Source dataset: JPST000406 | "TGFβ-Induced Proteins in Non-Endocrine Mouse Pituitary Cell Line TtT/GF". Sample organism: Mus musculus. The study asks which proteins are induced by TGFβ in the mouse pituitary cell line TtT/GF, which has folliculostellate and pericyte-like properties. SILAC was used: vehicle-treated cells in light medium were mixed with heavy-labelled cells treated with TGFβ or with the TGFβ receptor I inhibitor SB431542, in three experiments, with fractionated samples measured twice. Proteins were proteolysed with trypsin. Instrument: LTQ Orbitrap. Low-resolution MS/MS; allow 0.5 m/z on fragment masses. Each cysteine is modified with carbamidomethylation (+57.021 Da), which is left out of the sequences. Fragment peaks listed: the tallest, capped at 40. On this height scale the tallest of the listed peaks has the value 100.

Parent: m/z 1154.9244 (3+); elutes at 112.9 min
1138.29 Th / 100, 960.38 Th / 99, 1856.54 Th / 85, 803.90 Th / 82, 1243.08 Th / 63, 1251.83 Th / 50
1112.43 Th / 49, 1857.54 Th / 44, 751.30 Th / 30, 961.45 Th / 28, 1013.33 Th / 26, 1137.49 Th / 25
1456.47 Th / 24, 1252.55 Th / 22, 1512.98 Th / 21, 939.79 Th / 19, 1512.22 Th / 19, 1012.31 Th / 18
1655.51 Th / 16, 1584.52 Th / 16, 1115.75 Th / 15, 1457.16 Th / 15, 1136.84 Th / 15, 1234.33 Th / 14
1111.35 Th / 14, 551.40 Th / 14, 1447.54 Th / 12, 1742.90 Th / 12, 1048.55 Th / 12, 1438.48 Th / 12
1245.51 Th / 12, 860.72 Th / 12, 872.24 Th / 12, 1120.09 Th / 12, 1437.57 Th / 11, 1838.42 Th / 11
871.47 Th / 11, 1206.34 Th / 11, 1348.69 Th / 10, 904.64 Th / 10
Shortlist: {"AATAPLLEAVDNLSAFASNPEFSSVPAQISPEGR[Label:13C(6)]": "90%"}
Precursor mass error: +3.0 ppm
Matched intensity: 71%
Protein: Talin-1 (Tln1, P26039)
Taxon: Mus musculus
Precursor neutral mass: 3461.751 Da
Residues the ladder does not order: A1-E8, A9-D11, N12-S14, P20-F22, S23-V25, P26-I29, S30-R34
Peak assignments: y15++ = 803.90, y16++ = 860.72, b18++ = 872.24, y17++ = 904.64, y18++ = 939.79, y9 = 960.38, y9 iso1 = 961.45, y19++ = 1013.33, y20++ = 1048.55, b22++ = 1115.75, a12 = 1138.29, y23++ = 1206.34, b25-H2O++ = 1243.08, b25++ = 1251.83, y26++ = 1348.69, b15 = 1437.57, b15 iso1 = 1438.48, b29-H2O++ = 1447.54, b29++ = 1456.47, b16 = 1584.52, b17 = 1655.51, b19 = 1856.54, b19 iso1 = 1857.54